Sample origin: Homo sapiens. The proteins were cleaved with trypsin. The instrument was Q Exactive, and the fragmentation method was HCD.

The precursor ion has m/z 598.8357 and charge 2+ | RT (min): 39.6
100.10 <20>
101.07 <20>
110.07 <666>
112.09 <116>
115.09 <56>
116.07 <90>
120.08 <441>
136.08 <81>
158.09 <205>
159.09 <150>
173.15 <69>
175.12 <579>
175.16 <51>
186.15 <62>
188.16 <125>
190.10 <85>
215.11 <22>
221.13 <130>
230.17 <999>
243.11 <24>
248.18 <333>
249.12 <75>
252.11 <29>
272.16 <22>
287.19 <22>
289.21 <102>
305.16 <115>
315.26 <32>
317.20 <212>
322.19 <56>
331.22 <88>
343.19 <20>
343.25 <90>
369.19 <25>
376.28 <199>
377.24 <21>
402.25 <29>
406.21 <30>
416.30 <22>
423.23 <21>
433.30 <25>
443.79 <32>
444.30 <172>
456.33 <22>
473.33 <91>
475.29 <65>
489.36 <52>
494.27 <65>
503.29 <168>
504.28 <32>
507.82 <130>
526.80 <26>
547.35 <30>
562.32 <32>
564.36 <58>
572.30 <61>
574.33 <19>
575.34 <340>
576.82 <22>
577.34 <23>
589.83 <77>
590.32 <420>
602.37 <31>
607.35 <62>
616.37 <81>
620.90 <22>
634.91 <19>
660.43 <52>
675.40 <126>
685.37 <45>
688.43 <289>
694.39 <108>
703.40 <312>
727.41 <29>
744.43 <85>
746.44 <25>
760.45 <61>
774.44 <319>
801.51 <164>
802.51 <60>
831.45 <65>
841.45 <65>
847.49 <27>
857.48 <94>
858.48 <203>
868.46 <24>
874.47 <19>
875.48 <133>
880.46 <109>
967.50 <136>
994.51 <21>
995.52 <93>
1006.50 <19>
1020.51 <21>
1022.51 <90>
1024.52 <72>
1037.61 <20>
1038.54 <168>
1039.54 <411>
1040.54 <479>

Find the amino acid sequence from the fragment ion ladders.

The neutral mass calculated from the precursor m/z 598.8357 and charge 2+ is 1195.657 Da.

y ladder, starting at 19.018 for water plus a proton, read from the C-terminus:
y1 175.12: +156.10 = R
y2 322.19: +147.07 = F
y3 423.23: +101.04 = T
y4 494.27: +71.04 = A
y5 607.35: +113.08 = L/I
y6 694.39: +87.04 = S
Beyond the last y ion, up to the whole peptide (MH+): 502.27 = a gap that may be C(+57.02) + L/I, or S + W, after taking off the terminal +229.16 (this step gives no order)

With a proton (1.007) as the starting point, the b ladder from the N-terminus reads:
b1 317.20: +316.19 = S with the terminal +229.16
b2 503.29: +186.09 = W
b3 590.32: +87.03 = S
b4 703.40: +113.08 = L/I
b5 774.44: +71.04 = A
b6 875.48: +101.04 = T
Delta mass, final b ion to full peptide (MH+ minus water): 303.17 = a gap that may be F + R (this step gives no order)

So the match is [TMT6plex]-SWSLATFR, and its mass works out to 1195.655 Da. These steps cannot tell L from I.

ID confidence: high
Fragment matches: y1 = 175.12 | y2 = 322.19 | y3 = 423.23 | y4 = 494.27 | y5 = 607.35 | y6 = 694.39 | b1 = 317.20 | b2 = 503.29 | b3 = 590.32 | b4 = 703.40 | b5 = 774.44 | b6 = 875.48 | y1-NH3 = 158.09 | y2-NH3 = 305.16 | y3-NH3 = 406.21 | b3-H2O = 572.30 | b6-H2O = 857.48 | a1 = 289.21 | a2 = 475.29 | a3 = 562.32 | a4 = 675.40 | a5 = 746.44 | a6 = 847.49 | precursor-H2O++ = 589.83 | internal SLA = 272.16 | immonium R-NH3 = 112.09 | immonium F = 120.08 | immonium W = 159.09 | whole tag = 230.17
Probably co-isolated: [TMT6plex]-TLMILHNQITGIGR, 3+, precursor 599.35. Ions: y4 = 402.25 | b2 = 444.30 | b3 = 575.34 | y6 = 616.37 | b4 = 688.43 | b5 = 801.51 | y8 = 858.48